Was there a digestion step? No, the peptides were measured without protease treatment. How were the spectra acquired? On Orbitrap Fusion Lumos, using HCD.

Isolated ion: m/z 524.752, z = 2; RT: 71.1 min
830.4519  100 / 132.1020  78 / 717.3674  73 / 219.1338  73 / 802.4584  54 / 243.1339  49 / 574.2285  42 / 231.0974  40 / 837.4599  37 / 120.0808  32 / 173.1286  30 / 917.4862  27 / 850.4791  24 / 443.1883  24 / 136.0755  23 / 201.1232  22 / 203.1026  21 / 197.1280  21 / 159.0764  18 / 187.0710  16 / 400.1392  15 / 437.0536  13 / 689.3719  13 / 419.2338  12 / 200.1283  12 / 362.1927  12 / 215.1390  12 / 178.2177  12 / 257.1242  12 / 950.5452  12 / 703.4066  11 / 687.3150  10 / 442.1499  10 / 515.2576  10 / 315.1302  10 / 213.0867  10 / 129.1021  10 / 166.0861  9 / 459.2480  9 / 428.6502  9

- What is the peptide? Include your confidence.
  1) DAQQMITEI, 0.99

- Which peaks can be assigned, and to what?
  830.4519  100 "n/a" / 132.1020  78 "y(1)" / 717.3674  73 "n/a" / 219.1338  73 "n/a" / 802.4584  54 "n/a" / 243.1339  49 "y(2)-H2O" / 574.2285  42 "b(5)" / 231.0974  40 "n/a" / 837.4599  37 "n/a" / 120.0808  32 "n/a" / 173.1286  30 "n/a" / 917.4862  27 "n/a" / 850.4791  24 "n/a" / 443.1883  24 "b(4)" / 136.0755  23 "n/a" / 201.1232  22 "n/a" / 203.1026  21 "n/a" / 197.1280  21 "n/a" / 159.0764  18 "a(2)" / 187.0710  16 "b(2)" / 400.1392  15 "n/a" / 437.0536  13 "n/a" / 689.3719  13 "n/a" / 419.2338  12 "n/a" / 200.1283  12 "n/a" / 362.1927  12 "y(3)" / 215.1390  12 "n/a" / 178.2177  12 "n/a" / 257.1242  12 "n/a" / 950.5452  12 "n/a" / 703.4066  11 "n/a" / 687.3150  10 "b(6)" / 442.1499  10 "n/a" / 515.2576  10 "n/a" / 315.1302  10 "b(3)" / 213.0867  10 "n/a" / 129.1021  10 "n/a" / 166.0861  9 "n/a" / 459.2480  9 "n/a" / 428.6502  9 "n/a"